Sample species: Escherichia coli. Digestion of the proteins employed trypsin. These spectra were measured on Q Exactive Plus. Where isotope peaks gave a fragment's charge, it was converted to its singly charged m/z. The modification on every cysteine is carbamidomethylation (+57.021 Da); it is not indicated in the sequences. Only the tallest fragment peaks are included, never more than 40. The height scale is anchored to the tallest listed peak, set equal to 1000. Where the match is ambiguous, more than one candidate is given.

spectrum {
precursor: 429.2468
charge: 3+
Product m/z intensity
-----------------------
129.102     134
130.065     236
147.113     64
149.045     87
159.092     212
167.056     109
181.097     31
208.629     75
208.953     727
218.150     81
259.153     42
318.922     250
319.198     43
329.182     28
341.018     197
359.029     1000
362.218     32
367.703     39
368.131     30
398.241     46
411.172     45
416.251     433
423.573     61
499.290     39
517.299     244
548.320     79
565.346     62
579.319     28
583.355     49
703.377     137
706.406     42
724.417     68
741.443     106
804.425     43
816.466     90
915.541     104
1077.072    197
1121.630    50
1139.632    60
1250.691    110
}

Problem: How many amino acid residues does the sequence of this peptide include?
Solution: 12 amino acid residues.

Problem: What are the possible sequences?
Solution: KKAGPTWTPTAK
Assignment confidence: 99%

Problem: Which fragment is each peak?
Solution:
129.102: b2^2+
147.113: y1
159.092: imm(W)
208.629: y4^2+
218.150: y2
259.153: y5^2+
319.198: y3
398.241: y4-H2O
416.251: y4
423.573: precursor-NH3^3+
499.290: y5-H2O
517.299: y5
565.346: b6-H2O
579.319: y11^2+
583.355: b6
703.377: y6
804.425: y7
1139.632: b11